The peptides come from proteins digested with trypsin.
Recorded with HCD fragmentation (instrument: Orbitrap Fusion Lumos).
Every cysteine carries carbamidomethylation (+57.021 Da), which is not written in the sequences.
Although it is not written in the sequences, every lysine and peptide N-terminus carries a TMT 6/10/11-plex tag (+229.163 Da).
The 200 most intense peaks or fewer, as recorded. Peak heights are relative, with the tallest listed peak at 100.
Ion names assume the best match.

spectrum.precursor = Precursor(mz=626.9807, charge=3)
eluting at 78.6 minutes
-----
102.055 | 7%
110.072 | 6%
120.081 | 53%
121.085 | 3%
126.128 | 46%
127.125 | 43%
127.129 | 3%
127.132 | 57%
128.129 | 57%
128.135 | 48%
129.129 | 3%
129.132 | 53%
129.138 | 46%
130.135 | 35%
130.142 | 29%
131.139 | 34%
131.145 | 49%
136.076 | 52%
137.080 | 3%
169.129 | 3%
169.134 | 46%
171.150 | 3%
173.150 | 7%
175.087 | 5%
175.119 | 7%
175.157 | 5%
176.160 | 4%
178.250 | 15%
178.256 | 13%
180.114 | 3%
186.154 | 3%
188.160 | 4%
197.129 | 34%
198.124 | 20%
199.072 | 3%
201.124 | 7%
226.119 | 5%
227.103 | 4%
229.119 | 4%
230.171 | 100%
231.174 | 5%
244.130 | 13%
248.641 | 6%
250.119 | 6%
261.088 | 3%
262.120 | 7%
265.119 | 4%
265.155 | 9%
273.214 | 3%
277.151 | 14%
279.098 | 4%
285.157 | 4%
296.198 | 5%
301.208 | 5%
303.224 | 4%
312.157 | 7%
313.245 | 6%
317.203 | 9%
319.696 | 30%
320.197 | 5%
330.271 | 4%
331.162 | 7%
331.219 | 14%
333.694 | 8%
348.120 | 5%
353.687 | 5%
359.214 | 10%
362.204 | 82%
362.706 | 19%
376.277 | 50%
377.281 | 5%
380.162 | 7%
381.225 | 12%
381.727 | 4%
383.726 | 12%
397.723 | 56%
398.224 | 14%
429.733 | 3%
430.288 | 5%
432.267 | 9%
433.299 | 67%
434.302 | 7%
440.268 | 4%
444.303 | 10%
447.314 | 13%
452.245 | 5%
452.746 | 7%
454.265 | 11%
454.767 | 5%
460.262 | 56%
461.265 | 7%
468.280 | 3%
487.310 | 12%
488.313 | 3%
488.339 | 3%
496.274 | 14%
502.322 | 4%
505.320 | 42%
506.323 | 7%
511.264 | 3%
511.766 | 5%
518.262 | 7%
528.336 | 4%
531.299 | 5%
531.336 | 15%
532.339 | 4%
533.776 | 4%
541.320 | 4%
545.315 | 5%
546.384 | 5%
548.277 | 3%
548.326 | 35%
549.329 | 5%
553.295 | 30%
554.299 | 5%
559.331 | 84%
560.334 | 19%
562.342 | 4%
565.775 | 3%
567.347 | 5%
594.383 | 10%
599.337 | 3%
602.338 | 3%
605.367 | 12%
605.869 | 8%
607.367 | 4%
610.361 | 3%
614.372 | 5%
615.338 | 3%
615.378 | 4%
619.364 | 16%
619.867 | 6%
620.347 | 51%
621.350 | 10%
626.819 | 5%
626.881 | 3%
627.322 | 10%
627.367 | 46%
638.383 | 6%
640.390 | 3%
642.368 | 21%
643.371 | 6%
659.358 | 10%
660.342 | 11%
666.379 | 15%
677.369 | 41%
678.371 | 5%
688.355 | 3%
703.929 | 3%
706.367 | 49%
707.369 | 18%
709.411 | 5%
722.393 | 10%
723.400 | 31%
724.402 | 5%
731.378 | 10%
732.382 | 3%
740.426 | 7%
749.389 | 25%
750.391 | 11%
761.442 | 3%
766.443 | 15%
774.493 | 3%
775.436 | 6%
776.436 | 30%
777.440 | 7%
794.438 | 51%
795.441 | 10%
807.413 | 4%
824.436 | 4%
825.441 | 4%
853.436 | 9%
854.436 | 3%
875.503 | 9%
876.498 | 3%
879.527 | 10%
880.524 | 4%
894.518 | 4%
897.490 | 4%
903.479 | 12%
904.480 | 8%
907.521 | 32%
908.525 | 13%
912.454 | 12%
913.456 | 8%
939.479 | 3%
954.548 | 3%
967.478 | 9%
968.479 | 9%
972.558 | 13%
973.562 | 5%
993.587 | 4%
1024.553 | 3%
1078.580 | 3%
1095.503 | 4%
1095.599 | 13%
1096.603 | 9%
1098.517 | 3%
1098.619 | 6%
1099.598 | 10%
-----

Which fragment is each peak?
230.171 whole tag
559.331 b3
127.132 reporter ion
128.129 reporter ion
460.262 b2
120.081 immonium F
129.132 reporter ion
136.076 immonium Y
620.347 y3
376.277 y1
706.367 b4
131.145 reporter ion
128.135 reporter ion
126.128 reporter ion
129.138 reporter ion
127.125 reporter ion
505.320 y2
130.135 reporter ion
131.139 reporter ion
130.142 reporter ion
749.389 y4
642.368 b4-CH4SO
560.334 b3 iso1
707.369 b4 iso1
531.336 a3
331.219 b1
487.310 y2-H2O
912.454 y5
903.479 b6-CH4SO
750.391 y4 iso1
621.350 y3 iso1
731.378 y4-H2O
967.478 b6
432.267 a2
853.436 b5
968.479 b6 iso1
904.480 b6-CH4SO iso1
913.456 y5 iso1
506.323 y2 iso1
461.265 b2 iso1
102.055 immonium E
643.371 b4-CH4SO iso1
678.371 a4
377.281 y1 iso1
231.174 whole tag iso1
532.339 a3 iso1
825.441 a5
541.320 b3-H2O
303.224 a1
488.313 y2-H2O iso1
732.382 y4-H2O iso1
127.129 reporter ion
939.479 a6
602.338 y3-H2O
854.436 b5 iso1
129.129 reporter ion
137.080 immonium Y iso1
121.085 immonium F iso1
688.355 b4-H2O

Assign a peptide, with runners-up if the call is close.
- TEVM(ox)FNYEDEK (99%)

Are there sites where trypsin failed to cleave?
No missed sites.